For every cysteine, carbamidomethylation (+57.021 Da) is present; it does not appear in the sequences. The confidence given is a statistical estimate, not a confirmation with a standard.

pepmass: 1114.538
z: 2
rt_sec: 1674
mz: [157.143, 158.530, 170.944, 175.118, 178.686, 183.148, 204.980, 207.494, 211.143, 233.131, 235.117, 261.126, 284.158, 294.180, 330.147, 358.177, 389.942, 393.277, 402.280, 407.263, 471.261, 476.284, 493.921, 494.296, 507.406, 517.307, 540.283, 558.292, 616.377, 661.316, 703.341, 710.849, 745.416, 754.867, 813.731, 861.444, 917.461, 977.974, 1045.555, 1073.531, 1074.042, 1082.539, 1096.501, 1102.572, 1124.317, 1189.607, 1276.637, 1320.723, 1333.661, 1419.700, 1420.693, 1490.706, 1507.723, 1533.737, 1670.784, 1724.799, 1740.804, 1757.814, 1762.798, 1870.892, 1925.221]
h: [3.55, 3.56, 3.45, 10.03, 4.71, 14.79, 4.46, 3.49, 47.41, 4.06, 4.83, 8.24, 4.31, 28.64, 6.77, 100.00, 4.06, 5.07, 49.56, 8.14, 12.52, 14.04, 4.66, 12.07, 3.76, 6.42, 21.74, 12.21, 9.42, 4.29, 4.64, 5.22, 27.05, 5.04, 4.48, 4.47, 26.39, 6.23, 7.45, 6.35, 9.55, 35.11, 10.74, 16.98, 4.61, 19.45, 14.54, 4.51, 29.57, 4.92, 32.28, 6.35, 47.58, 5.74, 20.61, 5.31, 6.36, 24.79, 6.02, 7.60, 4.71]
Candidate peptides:
#1 [Delta:H(2)C(2)]-IAM[Oxidation]LSYSSGSSGKGDEVDKVR, 90%
Mods: an acetaldehyde adduct on the N-terminus and oxidation on M3
Backbone bonds with an ion: 17 of 20
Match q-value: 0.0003
From protein: Phosphate acetyltransferase (Fjoh_3529, A5FE25)
Protein positions: 570-590
Peak annotations: y1 (175.118); y3 (402.280); y4 (517.307); y5 (616.377); y6 (745.416); y8 (917.461); y9 (1045.555); y10 (1102.572); y11 (1189.607); y12 (1276.637); y13 (1333.661); y14 (1420.693); y14(2+) (710.849); y15 (1507.723); y16 (1670.784); y17 (1757.814); y18 (1870.892); b2 (211.143); b3 (358.177); b4 (471.261); b5 (558.292); y15-NH3 (1490.706); y17-NH3 (1740.804); b3-CH4SO (294.180); b4-CH4SO (407.263); b5-CH4SO (494.296); b5-H2O (540.283); b6-H2O (703.341); b18-CH4SO (1762.798); a2 (183.148); precursor-CH4SO(2+) (1082.539); M[Oxidation]L-CO internal (233.131); M[Oxidation]L internal (261.126)

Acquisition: Organism of origin: Flavobacterium johnsoniae UW101. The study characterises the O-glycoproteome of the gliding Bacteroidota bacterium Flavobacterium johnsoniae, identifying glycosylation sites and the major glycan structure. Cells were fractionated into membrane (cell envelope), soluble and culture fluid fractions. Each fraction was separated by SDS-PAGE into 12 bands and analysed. Conditions of this sample: strain: UW101; material: soluble fraction; extract: SDS-PAGE gel bands, trypsin digest. The digesting enzyme was trypsin. Instrument for these spectra: Orbitrap Fusion Lumos.